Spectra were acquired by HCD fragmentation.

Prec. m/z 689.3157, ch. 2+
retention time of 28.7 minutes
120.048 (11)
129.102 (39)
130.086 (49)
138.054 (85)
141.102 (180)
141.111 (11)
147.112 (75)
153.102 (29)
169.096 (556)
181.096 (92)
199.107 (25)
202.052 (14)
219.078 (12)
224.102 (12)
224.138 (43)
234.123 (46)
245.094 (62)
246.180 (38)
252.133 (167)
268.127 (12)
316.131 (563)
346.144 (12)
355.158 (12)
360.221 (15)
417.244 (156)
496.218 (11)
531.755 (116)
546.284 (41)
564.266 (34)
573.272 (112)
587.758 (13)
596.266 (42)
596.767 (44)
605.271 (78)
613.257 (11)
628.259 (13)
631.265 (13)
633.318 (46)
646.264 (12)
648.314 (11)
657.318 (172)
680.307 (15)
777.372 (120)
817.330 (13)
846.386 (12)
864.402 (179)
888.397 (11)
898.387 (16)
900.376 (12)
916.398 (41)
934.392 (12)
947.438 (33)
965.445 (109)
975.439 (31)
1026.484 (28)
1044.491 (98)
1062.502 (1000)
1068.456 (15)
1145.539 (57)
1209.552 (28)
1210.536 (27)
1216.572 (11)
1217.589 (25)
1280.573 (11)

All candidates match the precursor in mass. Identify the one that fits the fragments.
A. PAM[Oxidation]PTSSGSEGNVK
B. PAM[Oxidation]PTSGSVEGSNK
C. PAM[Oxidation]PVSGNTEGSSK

A

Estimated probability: 99%
What each peak is:
| m/z | ion |
|---|---|
| 1062.502 | y11 |
| 316.131 | b3 |
| 169.096 | b2 |
| 141.102 | a2 |
| 864.402 | y9 |
| 657.318 | prec-CH4SO^2 |
| 252.133 | b3-CH4SO |
| 417.244 | y4 |
| 777.372 | y8 |
| 531.755 | y11^2 |
| 573.272 | y12-CH4SO^2 |
| 965.445 | y10 |
| 1044.491 | y11-H2O |
| 181.096 | internal PT-H2O |
| 605.271 | y12^2 |
| 147.112 | y1 |
| 245.094 | internal M[Oxidation]P |
| 1145.539 | y12-CH4SO |
| 130.086 | y1-NH3 |
| 633.318 | y6 |
| 596.767 | y12-H2O^2+i |
| 596.266 | y12-H2O^2 |
| 546.284 | y5 |
| 129.102 | y1-H2O |
| 246.180 | y2 |
| 947.438 | y10-H2O |
| 199.107 | internal PT |
| 680.307 | prec-H2O^2 |
| 1068.456 | b12-CH4SO |
| 360.221 | y3 |
| 346.144 | internal M[Oxidation]PT |
| 219.078 | internal AM[Oxidation] |
| 846.386 | y9-H2O |
| 1280.573 | y13 |
| 1216.572 | y13-CH4SO |
| 496.218 | b5-H2O |